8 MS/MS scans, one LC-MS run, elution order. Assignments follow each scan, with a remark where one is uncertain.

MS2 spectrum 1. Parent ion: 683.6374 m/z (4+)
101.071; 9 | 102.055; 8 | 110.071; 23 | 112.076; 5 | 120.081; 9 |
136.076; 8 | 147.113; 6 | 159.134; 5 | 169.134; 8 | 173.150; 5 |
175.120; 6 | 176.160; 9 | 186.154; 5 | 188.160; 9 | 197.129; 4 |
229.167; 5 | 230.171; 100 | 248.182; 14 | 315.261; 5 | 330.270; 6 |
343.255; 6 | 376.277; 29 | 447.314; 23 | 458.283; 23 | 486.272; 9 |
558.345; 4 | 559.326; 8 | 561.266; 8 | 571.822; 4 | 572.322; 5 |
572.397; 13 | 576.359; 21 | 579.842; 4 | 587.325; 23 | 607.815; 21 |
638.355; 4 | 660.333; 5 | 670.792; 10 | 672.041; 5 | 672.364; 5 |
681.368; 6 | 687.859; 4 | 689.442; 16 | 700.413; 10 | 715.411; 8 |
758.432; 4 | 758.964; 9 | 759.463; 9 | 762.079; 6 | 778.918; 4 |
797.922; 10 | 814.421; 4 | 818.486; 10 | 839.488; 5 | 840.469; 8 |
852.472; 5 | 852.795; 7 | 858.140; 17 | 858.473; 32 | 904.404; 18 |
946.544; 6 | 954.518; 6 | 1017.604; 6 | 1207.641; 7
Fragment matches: 101.071 [Imm-Q]; 102.055 [Imm-E]; 230.171 [tag ion]; 315.261 [a1]; 343.255 [b1]; 376.277 [y1]; 447.314 [y2]; 458.283 [b2]; 486.272 [b6²⁺]; 558.345 [y3-H2O]; 559.326 [a3]; 576.359 [y3]; 587.325 [b3]; 607.815 [b8²⁺]; 638.355 [b13³⁺]; 681.368 [b14³⁺]; 689.442 [y4]; 700.413 [b4]; 715.411 [y15³⁺]; 758.432 [y16³⁺]; 758.964 [y10²⁺]; 759.463 [y10²⁺ isotope]; 762.079 [b16³⁺]; 818.486 [y5]; 839.488 [b5-NH3]; 946.544 [y6]; 954.518 [b6-NH3]
Best hit: [TMT6plex]-LDELRDQDAAK[TMT6plex]AQELEAK[TMT6plex] picked at isotope +1, 0.99
Modifications: a TMT 6/10/11-plex tag on the N-terminus, a TMT 6/10/11-plex tag on K11 and a TMT 6/10/11-plex tag on K18
Protein match: Surfeit locus protein 6 (Surf6, P70279)
Species: Mus musculus

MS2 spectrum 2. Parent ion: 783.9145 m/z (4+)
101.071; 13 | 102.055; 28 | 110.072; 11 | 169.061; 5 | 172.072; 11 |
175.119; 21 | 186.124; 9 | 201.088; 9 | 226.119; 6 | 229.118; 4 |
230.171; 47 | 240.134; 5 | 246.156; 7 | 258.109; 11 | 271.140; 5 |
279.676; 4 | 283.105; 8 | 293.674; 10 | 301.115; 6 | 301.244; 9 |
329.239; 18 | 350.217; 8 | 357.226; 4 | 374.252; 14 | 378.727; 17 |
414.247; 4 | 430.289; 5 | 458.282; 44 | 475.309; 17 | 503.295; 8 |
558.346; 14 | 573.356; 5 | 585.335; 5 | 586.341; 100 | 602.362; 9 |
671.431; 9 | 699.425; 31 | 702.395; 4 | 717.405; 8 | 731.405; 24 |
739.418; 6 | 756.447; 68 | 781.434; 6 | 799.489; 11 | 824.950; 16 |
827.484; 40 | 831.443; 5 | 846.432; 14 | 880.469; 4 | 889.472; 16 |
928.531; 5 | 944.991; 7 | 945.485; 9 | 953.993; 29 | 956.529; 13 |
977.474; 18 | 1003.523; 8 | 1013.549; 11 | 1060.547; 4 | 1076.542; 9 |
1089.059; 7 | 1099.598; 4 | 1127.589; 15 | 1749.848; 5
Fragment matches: 101.071 [Imm-Q]; 102.055 [Imm-E]; 172.072 [int GN]; 201.088 [int AE]; 229.118 [int VE]; 230.171 [tag ion]; 258.109 [int EQ]; 271.140 [int GNV]; 283.105 [int EGN-H2O]; 301.115 [int EGN]; 301.244 [a1]; 329.239 [b1]; 430.289 [a2]; 458.282 [b2]; 558.346 [a3]; 573.356 [int SQK[TMT6plex]]; 586.341 [b3]; 671.431 [a4]; 699.425 [b4]; 702.395 [int ESQK[TMT6plex]]; 717.405 [y8²⁺]; 739.418 [b5-NH3]; 756.447 [b5]; 781.434 [y9²⁺]; 799.489 [a6]; 824.950 [y10²⁺]; 827.484 [b6]; 880.469 [y11-H2O²⁺]; 889.472 [y11²⁺]; 928.531 [a7]; 944.991 [y12-H2O²⁺]; 945.485 [y12-NH3²⁺]; 953.993 [y12²⁺]; 956.529 [b7]; 977.474 [y6]; 1003.523 [y13²⁺]; 1013.549 [b8]; 1060.547 [y14²⁺]; 1076.542 [y7]; 1089.059 [y15²⁺]; 1099.598 [a9]; 1127.589 [b9]
Best hit: [TMT6plex]-VEQLGAEGNVEESQK[TMT6plex]VM[Oxidation]D[Dehydrated]EVEK[TMT6plex], 0.60; else [TMT6plex]-VEQLGAEGNVEESQK[TMT6plex]VM[Oxidation]DE[Dehydrated]VEK[TMT6plex], 0.15; else [TMT6plex]-VEQLGAEGNVEESQK[TMT6plex]VM[Oxidation]DEVE[Dehydrated]K[TMT6plex], 0.15
Same sequence; the site is what is uncertain.
Protein match: Putative RNA-binding protein Luc7-like 2 (Luc7l2, Q7TNC4)
Species: Mus musculus

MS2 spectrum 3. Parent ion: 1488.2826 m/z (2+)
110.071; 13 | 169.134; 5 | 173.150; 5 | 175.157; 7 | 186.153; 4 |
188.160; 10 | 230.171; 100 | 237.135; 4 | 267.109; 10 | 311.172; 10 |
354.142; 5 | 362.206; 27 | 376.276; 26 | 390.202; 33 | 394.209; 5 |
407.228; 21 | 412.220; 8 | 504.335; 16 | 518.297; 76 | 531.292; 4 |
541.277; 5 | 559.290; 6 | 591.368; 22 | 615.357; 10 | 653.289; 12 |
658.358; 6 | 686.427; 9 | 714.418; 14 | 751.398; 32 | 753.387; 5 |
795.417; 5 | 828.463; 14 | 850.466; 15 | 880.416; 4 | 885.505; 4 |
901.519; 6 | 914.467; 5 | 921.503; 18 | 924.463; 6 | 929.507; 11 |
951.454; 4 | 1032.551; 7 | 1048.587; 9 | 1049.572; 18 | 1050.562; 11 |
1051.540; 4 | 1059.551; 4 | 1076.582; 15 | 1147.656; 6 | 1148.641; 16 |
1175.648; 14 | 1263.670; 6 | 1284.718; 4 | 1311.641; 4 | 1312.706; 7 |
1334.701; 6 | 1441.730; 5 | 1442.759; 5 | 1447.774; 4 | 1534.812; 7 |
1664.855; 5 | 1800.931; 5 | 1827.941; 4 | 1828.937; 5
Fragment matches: 110.071 [Imm-H]; 230.171 [tag ion]; 237.135 [int VH]; 267.109 [int HE]; 311.172 [int PVN]; 354.142 [int HES]; 376.276 [y1]; 412.220 [int PVNT]; 504.335 [y2]; 518.297 [b2]; 559.290 [int PVNTF]; 591.368 [y3]; 615.357 [b3]; 658.358 [int PVNTFV]; 686.427 [a4]; 714.418 [b4]; 751.398 [y4]; 828.463 [b5]; 850.466 [y5]; 901.519 [a6]; 914.467 [b14²⁺]; 921.503 [y6]; 929.507 [b6]; 1048.587 [a7]; 1049.572 [y7]; 1059.551 [b7-NH3]; 1076.582 [b7]; 1147.656 [a8]; 1148.641 [y8]; 1175.648 [b8]; 1263.670 [y9]; 1284.718 [a9]; 1312.706 [b9]; 1334.701 [y10]; 1447.774 [y11]; 1534.812 [y12]; 1800.931 [y14]; 1827.941 [b14]; 1828.937 [b14 isotope]
Best hit: C[Carbamidomethyl]K[TMT6plex]PVNTFVHESLADVQAVC[Carbamidomethyl]SQK[TMT6plex], 0.99
Modifications: carbamidomethylation on C1, a TMT 6/10/11-plex tag on K2, carbamidomethylation on C19 and a TMT 6/10/11-plex tag on K22
Protein match: Ribonuclease pancreatic (RNASE1, P61823)
Species: Bos taurus

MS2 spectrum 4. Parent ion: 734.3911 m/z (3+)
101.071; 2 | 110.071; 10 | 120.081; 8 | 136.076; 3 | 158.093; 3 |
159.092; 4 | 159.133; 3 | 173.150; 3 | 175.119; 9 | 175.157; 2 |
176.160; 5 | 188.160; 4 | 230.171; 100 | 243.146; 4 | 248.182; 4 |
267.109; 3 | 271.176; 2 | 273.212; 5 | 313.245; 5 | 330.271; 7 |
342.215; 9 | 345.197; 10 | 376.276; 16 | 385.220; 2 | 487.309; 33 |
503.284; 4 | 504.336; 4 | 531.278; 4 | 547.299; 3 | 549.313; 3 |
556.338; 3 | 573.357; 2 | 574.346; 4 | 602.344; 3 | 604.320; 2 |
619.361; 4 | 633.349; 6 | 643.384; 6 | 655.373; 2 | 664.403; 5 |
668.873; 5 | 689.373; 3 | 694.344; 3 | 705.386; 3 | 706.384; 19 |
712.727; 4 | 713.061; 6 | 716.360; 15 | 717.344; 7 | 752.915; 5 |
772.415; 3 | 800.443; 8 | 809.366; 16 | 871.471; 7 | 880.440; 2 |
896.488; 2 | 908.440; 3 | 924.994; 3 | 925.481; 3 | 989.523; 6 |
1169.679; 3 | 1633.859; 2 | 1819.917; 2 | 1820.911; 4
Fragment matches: 120.081 [Imm-F]; 136.076 [Imm-Y]; 158.093 [y1-NH3]; 159.092 [Imm-W]; 175.119 [y1]; 230.171 [tag ion]; 271.176 [y2-NH3]; 345.197 [b1]; 385.220 [y3-NH3]; 503.284 [a2]; 531.278 [b2]; 549.313 [y4]; 633.349 [b6²⁺]; 668.873 [b7²⁺]; 694.344 [b3]; 712.727 [prec-CH4SO³⁺]; 713.061 [prec-CH4SO³⁺ isotope]; 752.915 [b9²⁺]; 800.443 [y7-CH4SO]; 809.366 [b4]; 880.440 [a5]; 908.440 [b5]; 1633.859 [b10-H2O]
Best hit: [TMT6plex]-DWYDVK[TMT6plex]APAM[Oxidation]FNIR picked at isotope +1, 0.90
Modifications: a TMT 6/10/11-plex tag on the N-terminus, a TMT 6/10/11-plex tag on K6 and oxidation on M10

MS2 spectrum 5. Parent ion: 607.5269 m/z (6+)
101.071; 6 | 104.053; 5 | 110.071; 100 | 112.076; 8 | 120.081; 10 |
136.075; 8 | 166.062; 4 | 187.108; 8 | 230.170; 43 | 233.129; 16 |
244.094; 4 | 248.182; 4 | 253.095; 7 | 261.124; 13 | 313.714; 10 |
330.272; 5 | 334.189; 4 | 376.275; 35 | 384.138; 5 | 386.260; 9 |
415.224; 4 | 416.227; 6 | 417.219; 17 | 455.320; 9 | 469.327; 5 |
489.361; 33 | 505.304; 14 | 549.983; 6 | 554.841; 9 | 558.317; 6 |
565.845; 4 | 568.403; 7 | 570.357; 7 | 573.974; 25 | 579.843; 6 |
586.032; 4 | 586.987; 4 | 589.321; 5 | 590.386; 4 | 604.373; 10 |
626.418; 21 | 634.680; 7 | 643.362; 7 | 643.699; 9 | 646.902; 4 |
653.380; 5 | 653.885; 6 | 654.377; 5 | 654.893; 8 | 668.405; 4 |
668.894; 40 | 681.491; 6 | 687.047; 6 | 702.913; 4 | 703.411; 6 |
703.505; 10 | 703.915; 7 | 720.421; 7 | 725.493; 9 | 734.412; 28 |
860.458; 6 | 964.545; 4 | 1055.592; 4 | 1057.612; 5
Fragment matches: 101.071 [Imm-Q]; 104.053 [Imm-M]; 110.071 [Imm-H]; 230.170 [tag ion]; 244.094 [int QD]; 253.095 [int HD]; 313.714 [y3²⁺]; 376.275 [y1]; 384.138 [int MHD]; 455.320 [int PK[TMT6plex]]; 469.327 [y8³⁺]; 489.361 [y2]; 505.304 [b7²⁺]; 554.841 [b8²⁺]; 568.403 [int PK[TMT6plex]L]; 573.974 [b13³⁺]; 604.373 [b9²⁺]; 626.418 [y3]; 668.894 [b10²⁺]; 681.491 [int PK[TMT6plex]LL]; 725.493 [y4]; 734.412 [b11²⁺]; 860.458 [b13²⁺]
Best hit: [TMT6plex]-QLVARPDVVEMHDVTAQDPK[TMT6plex]LLVHLK[TMT6plex] picked at isotope +1, 0.90
Modifications: a TMT 6/10/11-plex tag on the N-terminus, a TMT 6/10/11-plex tag on K20 and a TMT 6/10/11-plex tag on K26
Protein match: Splicing factor 3B subunit 2 (Sf3b2, Q3UJB0)
Species: Mus musculus

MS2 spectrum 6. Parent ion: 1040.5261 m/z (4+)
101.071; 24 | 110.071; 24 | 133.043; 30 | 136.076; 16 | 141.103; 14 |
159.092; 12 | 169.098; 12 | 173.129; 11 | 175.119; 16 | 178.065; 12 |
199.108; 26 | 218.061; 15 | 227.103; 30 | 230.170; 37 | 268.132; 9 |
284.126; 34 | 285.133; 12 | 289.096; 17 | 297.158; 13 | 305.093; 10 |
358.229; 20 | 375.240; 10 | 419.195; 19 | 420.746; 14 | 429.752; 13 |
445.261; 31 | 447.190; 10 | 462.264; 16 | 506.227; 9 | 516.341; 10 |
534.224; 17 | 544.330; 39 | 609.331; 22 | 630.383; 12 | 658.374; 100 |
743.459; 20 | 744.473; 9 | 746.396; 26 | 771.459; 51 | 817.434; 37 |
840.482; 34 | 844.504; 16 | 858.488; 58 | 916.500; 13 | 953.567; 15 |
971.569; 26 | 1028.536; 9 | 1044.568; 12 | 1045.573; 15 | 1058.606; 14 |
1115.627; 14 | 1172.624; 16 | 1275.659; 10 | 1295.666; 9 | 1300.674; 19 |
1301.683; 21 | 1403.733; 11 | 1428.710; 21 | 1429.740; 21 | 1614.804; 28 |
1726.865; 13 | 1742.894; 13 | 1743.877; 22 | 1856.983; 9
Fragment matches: 101.071 [Imm-Q]; 110.071 [Imm-H]; 133.043 [Imm-C(cam)]; 136.076 [Imm-Y]; 141.103 [int PA-CO]; 159.092 [Imm-W]; 169.098 [int PA]; 175.119 [y1]; 199.108 [int PT]; 218.061 [int GC[Carbamidomethyl]]; 227.103 [int PE]; 230.170 [tag ion]; 284.126 [int PEG]; 285.133 [int HF]; 289.096 [int C[Carbamidomethyl]Q]; 297.158 [int QPA]; 305.093 [int SGC[Carbamidomethyl]]; 358.229 [b1]; 375.240 [y3]; 445.261 [b2]; 447.190 [int PEGY]; 462.264 [y4]; 516.341 [a3]; 534.224 [int PEGYS]; 544.330 [b3]; 609.331 [y5]; 630.383 [a4]; 658.374 [b4]; 743.459 [a5]; 746.396 [y6]; 771.459 [b5]; 817.434 [y7]; 840.482 [b6-H2O]; 858.488 [b6]; 916.500 [y8]; 953.567 [b7-H2O]; 971.569 [b7]; 1044.568 [y9]; 1045.573 [y9 isotope]; 1058.606 [b8]; 1115.627 [b9]; 1172.624 [y10]; 1275.659 [b10]; 1300.674 [y11]; 1301.683 [y11 isotope]; 1403.733 [b11]; 1614.804 [y13]; 1742.894 [y14]
Best hit: [TMT6plex]-QSVNISLSGC[Carbamidomethyl]QPAPEGYSPTLQWQQQQVAHFSTVR picked at isotope +1, 0.98
Modifications: a TMT 6/10/11-plex tag on the N-terminus and carbamidomethylation on C10
Protein match: Gem-associated protein 2 (Gemin2, Q9CQQ4)
Species: Mus musculus

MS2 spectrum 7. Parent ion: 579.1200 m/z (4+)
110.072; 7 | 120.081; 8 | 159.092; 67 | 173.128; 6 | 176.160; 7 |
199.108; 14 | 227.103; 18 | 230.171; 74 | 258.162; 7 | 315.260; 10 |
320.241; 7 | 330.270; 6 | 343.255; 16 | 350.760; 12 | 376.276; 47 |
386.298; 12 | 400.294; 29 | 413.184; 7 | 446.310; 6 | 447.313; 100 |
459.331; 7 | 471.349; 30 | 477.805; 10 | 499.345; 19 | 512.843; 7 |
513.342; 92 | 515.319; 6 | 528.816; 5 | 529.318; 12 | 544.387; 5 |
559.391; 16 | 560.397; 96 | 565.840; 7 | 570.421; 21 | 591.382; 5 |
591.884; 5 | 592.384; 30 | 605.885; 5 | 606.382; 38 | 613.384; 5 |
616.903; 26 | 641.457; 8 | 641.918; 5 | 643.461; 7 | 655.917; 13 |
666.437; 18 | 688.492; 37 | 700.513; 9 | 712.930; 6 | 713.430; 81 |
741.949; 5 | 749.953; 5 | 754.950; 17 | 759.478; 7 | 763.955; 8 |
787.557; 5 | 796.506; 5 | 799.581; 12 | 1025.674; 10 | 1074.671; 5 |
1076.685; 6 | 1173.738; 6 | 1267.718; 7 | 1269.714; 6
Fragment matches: 159.092 [Imm-W]; 230.171 [tag ion]; 376.276 [y1]; 413.184 [int PEW]; 447.313 [y2]; 459.331 [y4²⁺]; 471.349 [b2]; 559.391 [y6²⁺]; 560.397 [y3]; 570.421 [b3]; 616.903 [y7²⁺]; 641.457 [int VK[TMT6plex]LA]; 666.437 [y8²⁺]; 759.478 [y9²⁺]
Best hit: LK[TMT6plex]VPEWVDTVK[TMT6plex]LAK[TMT6plex], 0.99
Modifications: a TMT 6/10/11-plex tag on K2, a TMT 6/10/11-plex tag on K11 and a TMT 6/10/11-plex tag on K14
Protein match: Small ribosomal subunit protein eS19 (Rps19, Q9CZX8)
Species: Mus musculus

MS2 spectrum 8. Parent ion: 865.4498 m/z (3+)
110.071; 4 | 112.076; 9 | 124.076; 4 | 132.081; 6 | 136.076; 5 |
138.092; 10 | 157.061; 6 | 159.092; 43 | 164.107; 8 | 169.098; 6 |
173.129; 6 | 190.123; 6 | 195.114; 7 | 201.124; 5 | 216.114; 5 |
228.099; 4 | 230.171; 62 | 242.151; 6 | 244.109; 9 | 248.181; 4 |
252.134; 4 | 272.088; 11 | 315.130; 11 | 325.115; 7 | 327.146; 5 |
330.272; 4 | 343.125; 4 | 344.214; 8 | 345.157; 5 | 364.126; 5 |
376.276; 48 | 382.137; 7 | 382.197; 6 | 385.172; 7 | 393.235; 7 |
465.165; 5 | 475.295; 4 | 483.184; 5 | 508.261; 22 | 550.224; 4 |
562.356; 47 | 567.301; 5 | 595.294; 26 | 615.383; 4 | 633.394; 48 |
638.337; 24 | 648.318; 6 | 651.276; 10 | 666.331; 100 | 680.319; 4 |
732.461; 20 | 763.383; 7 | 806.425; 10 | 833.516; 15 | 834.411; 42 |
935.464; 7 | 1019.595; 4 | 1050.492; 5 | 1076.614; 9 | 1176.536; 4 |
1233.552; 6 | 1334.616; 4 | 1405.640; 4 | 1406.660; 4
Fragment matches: 136.076 [Imm-Y]; 159.092 [Imm-W]; 169.098 [int AP]; 173.129 [int TV-CO]; 201.124 [int TV]; 216.114 [int GW-CO]; 228.099 [int S[Dehydrated]GT]; 230.171 [tag ion]; 242.151 [int ALG]; 244.109 [int GW]; 327.146 [int GWT-H2O]; 343.125 [int TDGS[Dehydrated]]; 345.157 [int GWT]; 376.276 [y1]; 385.172 [int PATD]; 393.235 [b1]; 508.261 [b2]; 562.356 [y2]; 567.301 [a3]; 595.294 [b3]; 615.383 [y3-H2O]; 633.394 [y3]; 638.337 [a4]; 648.318 [b4-H2O]; 666.331 [b4]; 732.461 [y4]; 763.383 [b5]; 806.425 [a6]; 833.516 [y5]; 834.411 [b6]; 935.464 [b7]; 1019.595 [y6]; 1050.492 [b8]; 1076.614 [y7]; 1176.536 [b10]; 1233.552 [b11]; 1334.616 [b12]; 1405.640 [b13]
Best hit: [TMT6plex]-YDSAPATDGS[Dehydrated]GTALGWTVAWK[TMT6plex], 0.50; else [TMT6plex]-YDSAPATDGSGT[Dehydrated]ALGWTVAWK[TMT6plex], 0.20; else [TMT6plex]-YDSAPATD[Dehydrated]GSGTALGWTVAWK[TMT6plex], 0.10
Same sequence; the site is what is uncertain.
Protein match: Streptavidin (P22629)
Species: Streptomyces avidinii

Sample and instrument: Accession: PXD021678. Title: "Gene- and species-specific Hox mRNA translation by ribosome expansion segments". The sample analysed here came from Mus musculus. The study asks how a stem-loop in the 5' UTR of mouse Hoxa9 mRNA recruits ribosomes through rRNA expansion segment ES9S. RNA-protein complexes were pulled down with 4xS1m-aptamer fusion RNAs (Hoxa9 elements P3 and P4 in C3H/10T1/2 cell lysate; Hoxa9 IRES180 and an unrelated viral IRES in E11.5 embryo lysate) against an aptamer-only control, and quantified by TMT 6plex. Sample conditions: strain: C3H/10T1/2; material: cell lysate; extract: 4xS1m aptamer RNA pulldown, RNase A eluate. Proteins were digested with trypsin. Instrument = LTQ Orbitrap Elite; fragmentation = HCD.